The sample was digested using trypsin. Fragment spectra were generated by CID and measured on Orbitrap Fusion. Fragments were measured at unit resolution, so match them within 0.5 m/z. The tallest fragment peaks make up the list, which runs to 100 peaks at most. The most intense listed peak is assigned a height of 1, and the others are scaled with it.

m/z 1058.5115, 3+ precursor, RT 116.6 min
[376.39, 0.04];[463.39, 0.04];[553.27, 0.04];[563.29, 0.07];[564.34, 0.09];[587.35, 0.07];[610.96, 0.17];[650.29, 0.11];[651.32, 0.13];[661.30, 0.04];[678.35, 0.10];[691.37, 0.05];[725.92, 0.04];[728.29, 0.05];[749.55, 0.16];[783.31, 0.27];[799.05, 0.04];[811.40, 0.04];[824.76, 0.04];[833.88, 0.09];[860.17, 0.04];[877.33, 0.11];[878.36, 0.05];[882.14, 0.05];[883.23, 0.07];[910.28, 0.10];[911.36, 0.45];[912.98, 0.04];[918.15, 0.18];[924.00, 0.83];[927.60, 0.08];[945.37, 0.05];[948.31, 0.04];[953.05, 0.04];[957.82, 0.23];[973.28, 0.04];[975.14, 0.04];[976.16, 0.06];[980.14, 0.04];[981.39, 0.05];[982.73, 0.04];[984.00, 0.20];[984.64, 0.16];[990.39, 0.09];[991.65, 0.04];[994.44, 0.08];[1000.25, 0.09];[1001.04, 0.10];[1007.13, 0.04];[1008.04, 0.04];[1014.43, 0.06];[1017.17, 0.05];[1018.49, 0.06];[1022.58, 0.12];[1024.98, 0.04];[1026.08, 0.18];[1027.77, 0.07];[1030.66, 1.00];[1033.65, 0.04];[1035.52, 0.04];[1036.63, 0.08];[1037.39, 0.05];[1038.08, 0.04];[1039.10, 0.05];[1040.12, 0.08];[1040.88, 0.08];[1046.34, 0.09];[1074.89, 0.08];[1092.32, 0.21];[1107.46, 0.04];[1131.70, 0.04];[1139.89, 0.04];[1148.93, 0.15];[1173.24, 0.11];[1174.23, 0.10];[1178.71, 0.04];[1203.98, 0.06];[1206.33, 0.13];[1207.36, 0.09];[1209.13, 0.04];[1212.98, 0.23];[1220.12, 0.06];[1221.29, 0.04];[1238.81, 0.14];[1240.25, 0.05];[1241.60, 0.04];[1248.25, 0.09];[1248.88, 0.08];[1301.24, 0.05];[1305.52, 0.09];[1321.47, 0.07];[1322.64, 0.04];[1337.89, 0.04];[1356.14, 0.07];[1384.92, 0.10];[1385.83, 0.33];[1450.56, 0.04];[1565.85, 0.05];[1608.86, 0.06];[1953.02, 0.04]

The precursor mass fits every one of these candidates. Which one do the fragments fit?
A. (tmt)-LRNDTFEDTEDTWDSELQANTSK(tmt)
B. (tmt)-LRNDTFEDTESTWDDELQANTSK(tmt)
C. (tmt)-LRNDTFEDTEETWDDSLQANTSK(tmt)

Selected: A, (tmt)-LRNDTFEDTEDTWDSELQANTSK(tmt).

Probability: 99%
Assignments:
  463.39 y2
  553.27 b7 2+
  564.34 y3
  610.96 b8 2+
  678.35 y4
  725.92 b10 2+
  728.29 b4
  749.55 y5
  783.31 b11 2+
  811.40 b5-H2O
  833.88 b12 2+
  877.33 y6
  878.36 y6 isotope
  984.64 b14 2+
  990.39 y7
  1026.08 y16-H2O 2+
  1092.32 b16 2+
  1148.93 b17 2+
  1173.24 y18 2+
  1206.33 y9
  1207.36 y9 isotope
  1212.98 b18 2+
  1248.25 b19 2+
  1305.52 b20 2+
  1356.14 b21 2+
  1450.56 b10
  1608.86 y12